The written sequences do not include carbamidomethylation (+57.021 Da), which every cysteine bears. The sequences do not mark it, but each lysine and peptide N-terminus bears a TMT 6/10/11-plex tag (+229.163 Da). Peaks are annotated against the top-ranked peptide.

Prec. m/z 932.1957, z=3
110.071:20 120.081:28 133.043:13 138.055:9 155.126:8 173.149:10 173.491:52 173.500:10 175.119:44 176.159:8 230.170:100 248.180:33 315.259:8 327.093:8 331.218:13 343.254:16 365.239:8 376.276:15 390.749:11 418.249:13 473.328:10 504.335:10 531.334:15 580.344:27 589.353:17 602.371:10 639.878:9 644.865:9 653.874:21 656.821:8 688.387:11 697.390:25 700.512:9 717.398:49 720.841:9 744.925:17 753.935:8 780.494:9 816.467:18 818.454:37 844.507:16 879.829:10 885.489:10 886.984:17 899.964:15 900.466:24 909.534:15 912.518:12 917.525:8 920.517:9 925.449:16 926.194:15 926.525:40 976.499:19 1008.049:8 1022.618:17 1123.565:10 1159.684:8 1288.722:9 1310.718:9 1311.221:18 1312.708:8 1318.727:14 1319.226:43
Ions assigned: y1 at 175.119, y4 at 780.494, y4^2+ at 390.749, y5 at 909.534, y6 at 1022.618, y7 at 1159.684, y7^2+ at 580.344, y8 at 1288.722, y8^2+ at 644.865, y10^2+ at 744.925, b1 at 343.254, b2 at 700.512, b6^2+ at 589.353, b7^2+ at 653.874, b8^2+ at 697.390, b9^2+ at 753.935, b10^2+ at 818.454, b11^2+ at 886.984, b13^2+ at 1008.049, b8-H2O^2+ at 688.387, a1 at 315.259, prec-H2O^3+ at 926.194, prec-NH3^3+ at 926.525, Imm-H at 110.071, Imm-F at 120.081, whole tag at 230.170
Possible sequences:
* LKNAYEESLEHLETFKR: 0.99
Chemical formula: C118[13C]12H207N28[15N]3O36
Monoisotopic mass: 2793.5634 Da
Explained intensity: 48%
Cleavages seen: 11 of 16
Order not fixed by the main ion series: N3-E6, T14-K16

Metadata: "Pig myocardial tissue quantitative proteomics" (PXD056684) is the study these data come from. The material is from Sus scrofa domesticus. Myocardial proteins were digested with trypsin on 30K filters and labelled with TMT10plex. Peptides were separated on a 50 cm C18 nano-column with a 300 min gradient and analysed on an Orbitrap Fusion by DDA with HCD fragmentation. Conditions of this sample: strain: Large White; material: myocardial tissue. Enzymatic digestion was performed using trypsin. Recorded with HCD fragmentation (instrument: Orbitrap Fusion).